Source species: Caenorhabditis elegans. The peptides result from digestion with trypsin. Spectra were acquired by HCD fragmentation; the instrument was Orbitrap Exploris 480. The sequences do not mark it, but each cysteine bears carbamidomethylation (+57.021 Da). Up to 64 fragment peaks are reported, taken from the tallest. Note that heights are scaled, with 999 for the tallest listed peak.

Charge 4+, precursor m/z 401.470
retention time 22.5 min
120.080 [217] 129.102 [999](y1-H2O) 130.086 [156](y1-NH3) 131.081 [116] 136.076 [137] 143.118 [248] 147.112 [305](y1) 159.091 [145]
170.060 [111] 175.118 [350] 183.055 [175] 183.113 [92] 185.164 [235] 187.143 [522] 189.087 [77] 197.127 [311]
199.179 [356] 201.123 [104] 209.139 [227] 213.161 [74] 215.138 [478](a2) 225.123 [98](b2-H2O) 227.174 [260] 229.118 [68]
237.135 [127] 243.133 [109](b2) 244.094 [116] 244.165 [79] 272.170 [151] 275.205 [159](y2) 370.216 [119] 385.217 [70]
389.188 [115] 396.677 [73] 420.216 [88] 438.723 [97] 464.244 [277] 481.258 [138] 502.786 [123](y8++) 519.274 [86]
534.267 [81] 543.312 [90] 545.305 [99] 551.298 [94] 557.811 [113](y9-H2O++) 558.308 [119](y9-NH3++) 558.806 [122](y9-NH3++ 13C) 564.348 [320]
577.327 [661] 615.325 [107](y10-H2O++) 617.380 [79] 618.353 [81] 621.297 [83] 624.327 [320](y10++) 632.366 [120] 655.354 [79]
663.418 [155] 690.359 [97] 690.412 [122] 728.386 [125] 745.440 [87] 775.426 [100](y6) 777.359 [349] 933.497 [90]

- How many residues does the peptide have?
  Residue count: 13.

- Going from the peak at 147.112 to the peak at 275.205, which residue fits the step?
  A residue mass of 128.095, that of lysine (K), matches the observed gap of 128.093.

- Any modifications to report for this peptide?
  No.

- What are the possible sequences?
  IELDQTKEELEKK, probability 99%

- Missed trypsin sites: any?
  2 in total, after K7 and K12.

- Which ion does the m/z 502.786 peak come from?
  The ion observed at m/z 502.786 is y8++. It represents the last 8 residues (TKEELEKK), charge 2+.

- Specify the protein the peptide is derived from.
  MYND-type domain-containing protein (bra-1, Q20741), residues 84 to 96.

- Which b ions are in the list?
  b2.